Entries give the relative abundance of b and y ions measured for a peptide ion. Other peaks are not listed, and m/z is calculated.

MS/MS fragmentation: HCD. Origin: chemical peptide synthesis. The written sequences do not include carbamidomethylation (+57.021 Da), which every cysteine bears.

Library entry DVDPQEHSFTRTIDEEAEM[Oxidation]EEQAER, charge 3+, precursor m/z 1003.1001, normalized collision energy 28
175.12 -> I=831 y1; 215.10 -> I=436 b2; 304.16 -> I=184 y2; 330.13 -> I=410 b3; 632.30 -> I=288 y5; 684.28 -> I=280 b6
707.32 -> I=376 b12++; 761.34 -> I=227 y6; 763.87 -> I=243 b13++; 821.38 -> I=959 b14++; 950.42 -> I=466 b16++; 1050.46 -> I=552 b18++
1050.46 -> I=552 y17++; 1093.98 -> I=917 y18++; 1162.51 -> I=1000 y19++; 1227.03 -> I=408 y20++; 1339.59 -> I=610 y22++

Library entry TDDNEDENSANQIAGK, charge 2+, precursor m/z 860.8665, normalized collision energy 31
147.11 -> I=154 y1; 204.13 -> I=607 y2; 217.08 -> I=208 b2; 275.17 -> I=1000 y3; 332.11 -> I=165 b3; 388.26 -> I=419 y4
446.15 -> I=142 b4; 516.31 -> I=102 y5; 575.19 -> I=242 b5; 630.36 -> I=250 y6; 690.22 -> I=90 b6; 788.43 -> I=379 y8
902.47 -> I=390 y9; 1031.51 -> I=255 y10; 1146.54 -> I=454 y11; 1275.58 -> I=127 y12

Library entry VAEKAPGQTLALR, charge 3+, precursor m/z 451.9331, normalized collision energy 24
171.11 -> I=394 b2; 175.12 -> I=77 y1; 236.67 -> I=37 y4++; 287.19 -> I=46 y5++; 288.20 -> I=70 y2; 298.67 -> I=6 b6++
300.16 -> I=23 b3; 327.18 -> I=11 b7++; 351.22 -> I=12 y6++; 359.24 -> I=467 y3; 391.21 -> I=70 b8++; 428.25 -> I=139 b4
428.26 -> I=139 y8++; 441.74 -> I=60 b9++; 463.77 -> I=105 y9++; 472.32 -> I=376 y4; 498.28 -> I=5 b10++; 499.29 -> I=76 b5
527.82 -> I=199 y10++; 533.80 -> I=4 b11++; 573.37 -> I=530 y5; 592.34 -> I=595 y11++; 596.34 -> I=3 b6; 627.86 -> I=1000 y12++
653.36 -> I=82 b7; 701.43 -> I=33 y6; 758.45 -> I=50 y7; 781.42 -> I=103 b8; 855.50 -> I=590 y8; 882.47 -> I=61 b9
926.54 -> I=193 y9; 1054.64 -> I=7 y10

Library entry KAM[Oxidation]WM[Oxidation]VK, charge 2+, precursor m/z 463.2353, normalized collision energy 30
147.11 -> I=1000 y1; 200.14 -> I=54 b2; 246.18 -> I=189 y2; 340.65 -> I=40 b5++; 347.17 -> I=79 b3; 393.22 -> I=120 y3
533.25 -> I=89 b4; 579.30 -> I=213 y4; 680.29 -> I=178 b5; 726.33 -> I=195 y5; 779.36 -> I=248 b6; 797.37 -> I=476 y6

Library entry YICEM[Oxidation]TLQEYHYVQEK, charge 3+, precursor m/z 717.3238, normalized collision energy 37
147.11 -> I=504 y1; 276.16 -> I=385 y2; 277.15 -> I=554 b2; 402.21 -> I=118 y6++; 404.21 -> I=507 y3; 503.28 -> I=754 y4
612.29 -> I=90 y9++; 666.35 -> I=1000 y5; 803.40 -> I=871 y6; 966.47 -> I=523 y7; 1095.51 -> I=729 y8; 1223.57 -> I=524 y9
1336.65 -> I=140 y10; 1437.70 -> I=154 y11

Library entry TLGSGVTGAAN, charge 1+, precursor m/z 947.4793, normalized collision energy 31
133.06 -> I=251 y1; 204.10 -> I=683 y2; 215.14 -> I=459 b2; 359.19 -> I=282 b4; 433.20 -> I=1000 y5; 515.28 -> I=445 b6
616.33 -> I=306 b7; 733.35 -> I=226 y9; 744.39 -> I=290 b9

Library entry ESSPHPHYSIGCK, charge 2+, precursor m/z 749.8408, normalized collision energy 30
147.11 -> I=89 y1; 307.14 -> I=176 y2; 364.16 -> I=348 y3; 538.23 -> I=294 b5; 564.28 -> I=139 y5; 598.29 -> I=320 y10++
727.34 -> I=103 y6; 772.34 -> I=80 b7; 961.46 -> I=1000 y8

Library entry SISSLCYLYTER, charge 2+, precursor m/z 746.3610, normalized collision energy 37
175.12 -> I=473 y1; 201.12 -> I=673 b2; 288.16 -> I=156 b3; 304.16 -> I=87 y2; 375.19 -> I=29 b4; 405.21 -> I=235 y3
488.27 -> I=12 b5; 568.27 -> I=457 y4; 646.30 -> I=10 y10++; 681.36 -> I=398 y5; 844.42 -> I=606 y6; 1004.45 -> I=1000 y7
1117.53 -> I=285 y8; 1204.57 -> I=295 y9; 1291.60 -> I=762 y10

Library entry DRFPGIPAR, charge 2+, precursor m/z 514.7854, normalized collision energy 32
175.12 -> I=219 y1; 246.16 -> I=5 y2; 272.14 -> I=114 b2; 305.69 -> I=82 y6++; 343.21 -> I=84 y3; 343.68 -> I=2 b6++
379.22 -> I=29 y7++; 392.21 -> I=9 b7++; 419.20 -> I=40 b3; 456.29 -> I=11 y4; 457.27 -> I=1000 y8++; 513.31 -> I=49 y5
516.26 -> I=2 b4; 573.28 -> I=36 b5; 610.37 -> I=306 y6; 686.36 -> I=159 b6; 757.44 -> I=157 y7; 783.41 -> I=3 b7
854.45 -> I=78 b8

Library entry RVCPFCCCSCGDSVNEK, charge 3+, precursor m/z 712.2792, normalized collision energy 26
147.11 -> I=568 y1; 330.67 -> I=203 b5++; 390.20 -> I=310 y3; 416.21 -> I=975 b3; 489.27 -> I=178 y4; 576.30 -> I=298 y5
660.33 -> I=1000 b5; 691.33 -> I=250 y6; 748.35 -> I=795 y7; 820.36 -> I=758 b6; 860.32 -> I=447 y14++; 908.38 -> I=318 y8
995.41 -> I=793 y9; 1140.42 -> I=194 b8; 1155.44 -> I=224 y10; 1227.45 -> I=243 b9; 1475.50 -> I=189 y12

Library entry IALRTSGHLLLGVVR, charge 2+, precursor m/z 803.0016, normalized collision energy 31
175.12 -> I=1000 y1; 185.13 -> I=208 b2; 418.74 -> I=312 b8++; 430.28 -> I=218 y4; 454.31 -> I=273 b4; 475.28 -> I=460 b9++
531.82 -> I=360 b10++; 543.36 -> I=94 y5; 588.37 -> I=216 b11++; 616.88 -> I=607 b12++; 656.45 -> I=189 y6; 666.41 -> I=320 b13++
710.94 -> I=72 y13++; 715.95 -> I=182 b14++; 769.53 -> I=166 y7; 836.47 -> I=85 b8; 906.59 -> I=95 y8; 949.56 -> I=133 b9
963.61 -> I=122 y9; 1050.64 -> I=240 y10; 1062.64 -> I=155 b10; 1151.69 -> I=469 y11; 1175.73 -> I=83 b11; 1331.82 -> I=103 b13
1430.88 -> I=326 b14